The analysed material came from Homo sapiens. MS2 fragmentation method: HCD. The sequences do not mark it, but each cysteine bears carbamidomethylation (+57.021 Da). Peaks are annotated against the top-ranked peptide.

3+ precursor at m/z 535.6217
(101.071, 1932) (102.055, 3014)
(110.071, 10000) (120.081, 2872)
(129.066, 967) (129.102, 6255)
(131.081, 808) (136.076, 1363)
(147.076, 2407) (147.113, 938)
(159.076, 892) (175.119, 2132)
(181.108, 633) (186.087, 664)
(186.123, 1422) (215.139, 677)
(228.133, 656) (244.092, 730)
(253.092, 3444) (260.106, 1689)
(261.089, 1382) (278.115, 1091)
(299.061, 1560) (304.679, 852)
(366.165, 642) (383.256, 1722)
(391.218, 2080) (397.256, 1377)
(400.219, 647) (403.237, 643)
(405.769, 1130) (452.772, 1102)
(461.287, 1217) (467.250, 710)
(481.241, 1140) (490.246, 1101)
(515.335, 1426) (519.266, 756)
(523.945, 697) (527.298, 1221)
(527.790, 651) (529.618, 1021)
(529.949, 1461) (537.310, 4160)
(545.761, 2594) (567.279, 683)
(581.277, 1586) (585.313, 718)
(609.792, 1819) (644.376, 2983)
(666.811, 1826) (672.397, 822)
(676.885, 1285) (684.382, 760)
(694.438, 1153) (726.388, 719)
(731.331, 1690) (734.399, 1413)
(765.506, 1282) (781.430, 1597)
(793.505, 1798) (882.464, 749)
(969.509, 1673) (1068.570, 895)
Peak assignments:
175.119 → y1+ +R
515.335 → y4+ +QVL
644.376 → y5+ +E
781.430 → y6+ +H
391.218 → y6++
882.464 → y7+ +T
969.509 → y8+ +S
1068.570 → y9+ +V
676.885 → y12++ +GKV
734.399 → y13++ +D
253.092 → b2+ +HD
481.241 → b9++
545.761 → b10++ +E
609.792 → b11++ +Q
519.266 → b5-H2O+
529.618 → prec-H2O+++
529.949 → prec-NH3+++
400.219 → DGKV internal
101.071 → Q immonium
102.055 → E immonium
110.071 → H immonium
Peptide candidates:
  HDGKVVSTHEQVLR [0.99]
PTMs: none
Molecular formula: C68H113N23O22
Calculated mass: 1603.8431 Da
Intensity explained: 43%
Backbone bonds with an ion: 10 of 13
Protein: Keratin, type I cytoskeletal 14 (KRT14, P02533)
Residues: 456-469
Protein's organism: Homo sapiens
Precursor neutral mass: 1603.843 Da
Order not fixed by the main ion series: G3-V5, V12-L13